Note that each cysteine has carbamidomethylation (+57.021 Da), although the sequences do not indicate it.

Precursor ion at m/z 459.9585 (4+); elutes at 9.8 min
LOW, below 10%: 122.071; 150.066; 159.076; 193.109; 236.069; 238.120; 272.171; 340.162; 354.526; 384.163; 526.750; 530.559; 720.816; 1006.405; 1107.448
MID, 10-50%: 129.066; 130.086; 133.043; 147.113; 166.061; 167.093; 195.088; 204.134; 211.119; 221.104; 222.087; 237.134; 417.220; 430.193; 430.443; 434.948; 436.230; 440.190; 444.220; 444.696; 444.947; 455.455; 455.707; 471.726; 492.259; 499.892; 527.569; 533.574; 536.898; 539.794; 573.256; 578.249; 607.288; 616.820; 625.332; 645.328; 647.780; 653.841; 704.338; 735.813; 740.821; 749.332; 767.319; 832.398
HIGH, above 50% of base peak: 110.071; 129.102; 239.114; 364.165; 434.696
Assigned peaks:
147.113  y1 +K
204.134  y2 +G
364.165  y3 +C
492.259  y4 +K
607.288  y5 +D
767.319  y6 +C
384.163  y6^2
578.249  y9^2 +PYQ
720.816  y11^2 +ER
749.332  y12^2 +G
499.892  y12^3
533.574  y13^3 +T
434.696  y14^4 +H
239.114  b2 +TH
340.162  b3 +T
471.726  b8^2
129.102  y1-18
130.086  y1-17
238.120  y4-17^2
740.821  y12-17^2
221.104  b2-18
526.750  b9-18^2
211.119  a2
455.455  prec-18^4
455.707  prec-17^4
159.076  int TG
444.220  int TGER
110.071  Imm-H
133.043  Imm-C(cam)
434.948  y14^4 M+1
Best match: THTGERPYQCDKCGK
P(correct): 99%
PTMs: only the fixed ones
Elemental formula: C74H117N25O26S2
Backbone bonds with an ion: 12 of 14
Residues the ladder does not order: E5-R6, P7-Y8

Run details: Conditions of this sample: run type: standard. Fragmentation mode: HCD. Origin: chemical peptide synthesis.